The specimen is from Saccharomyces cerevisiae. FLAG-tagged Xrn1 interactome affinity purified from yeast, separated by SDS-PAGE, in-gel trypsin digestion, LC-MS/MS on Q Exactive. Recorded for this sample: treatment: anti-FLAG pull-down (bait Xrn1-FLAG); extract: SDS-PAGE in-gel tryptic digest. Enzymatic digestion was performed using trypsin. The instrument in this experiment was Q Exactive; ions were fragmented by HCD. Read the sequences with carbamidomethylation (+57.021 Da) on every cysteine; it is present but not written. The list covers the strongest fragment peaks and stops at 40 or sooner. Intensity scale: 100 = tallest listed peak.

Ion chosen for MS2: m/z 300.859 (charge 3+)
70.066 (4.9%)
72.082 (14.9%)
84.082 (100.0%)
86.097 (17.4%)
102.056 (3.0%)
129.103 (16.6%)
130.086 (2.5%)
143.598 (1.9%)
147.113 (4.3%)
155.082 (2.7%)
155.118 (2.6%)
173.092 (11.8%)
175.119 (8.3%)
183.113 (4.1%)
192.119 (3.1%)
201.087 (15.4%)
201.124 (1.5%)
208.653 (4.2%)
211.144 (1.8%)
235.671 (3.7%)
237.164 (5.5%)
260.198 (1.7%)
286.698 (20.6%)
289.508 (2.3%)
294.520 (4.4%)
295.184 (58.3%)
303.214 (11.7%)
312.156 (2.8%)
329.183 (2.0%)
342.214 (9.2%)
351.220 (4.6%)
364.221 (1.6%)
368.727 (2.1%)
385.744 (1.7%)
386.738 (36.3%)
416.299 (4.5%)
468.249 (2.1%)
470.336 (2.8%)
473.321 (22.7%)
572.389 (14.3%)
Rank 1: KAEVGLKR
Reliability: very strong
Alternatives: nothing close
PTMs: none
Chemical formula: C39H73N13O11
Calculated mass: 899.5553 Da
Share of listed intensity explained: 86%
Measured neutral mass: 899.555 Da
Marked peaks: 175.119 y1 | 303.214 y2 | 416.299 y3 | 208.653 y3^2 | 473.321 y4 | 237.164 y4^2 | 572.389 y5 | 286.698 y5^2 | 351.220 y6^2 | 386.738 y7^2 | 329.183 b3 | 143.598 y2-NH3^2 | 342.214 y6-H2O^2 | 183.113 b2-NH3 | 312.156 b3-NH3 | 468.249 b5-NH3 | 295.184 p-NH3^3 | 173.092 int. AE-CO | 201.087 int. AE | 72.082 immonium V | 84.082 immonium K-NH3 | 86.097 immonium L/I | 102.056 immonium E